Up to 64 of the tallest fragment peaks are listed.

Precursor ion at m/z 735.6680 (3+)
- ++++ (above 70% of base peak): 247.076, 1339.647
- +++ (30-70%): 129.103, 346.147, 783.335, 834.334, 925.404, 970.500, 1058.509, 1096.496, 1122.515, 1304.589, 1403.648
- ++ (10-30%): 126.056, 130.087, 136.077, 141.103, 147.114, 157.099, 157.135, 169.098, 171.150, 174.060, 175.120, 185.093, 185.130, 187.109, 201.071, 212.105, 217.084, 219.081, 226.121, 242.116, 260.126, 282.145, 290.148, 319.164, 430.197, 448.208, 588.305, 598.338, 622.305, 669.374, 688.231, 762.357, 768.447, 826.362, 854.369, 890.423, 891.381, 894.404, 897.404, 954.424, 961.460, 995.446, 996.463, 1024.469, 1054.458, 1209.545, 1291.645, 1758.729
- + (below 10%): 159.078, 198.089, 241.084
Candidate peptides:
1. VSEEQTQPPSPAGAGM(ox)STAMGR (prob. 0.90)
Modifications: oxidation on M16
Monoisotopic mass: 2203.9838 Da
Precursor error: -0.7 ppm
Backbone bonds with an ion: 9 of 21
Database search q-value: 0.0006
Species: Homo sapiens
Measured neutral mass: 2203.982 Da
Interpreted peaks: {"169.098": "b2-H2O", "175.120": "y1", "187.109": "b2", "622.305": "y6", "826.362": "y8", "890.423": "y10-CH4SO", "897.404": "y9", "954.424": "y10", "961.460": "y11-CH4SO", "996.463": "b9", "1058.509": "y12-CH4SO", "1122.515": "y12", "1209.545": "y13", "1339.647": "y15-CH4SO", "1403.648": "y15"}

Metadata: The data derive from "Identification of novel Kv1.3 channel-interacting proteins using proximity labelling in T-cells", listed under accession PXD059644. The sample originates from Homo sapiens. Sample details: strain: Jurkat clone E6-1; material: cells; medium: RPMI-1640 with 10% FBS. Peptides were produced with trypsin as the protease. The measurements were made on Q Exactive. These are deconvoluted peaks, so an ion of higher charge, the precursor included, can appear at its 1+ m/z.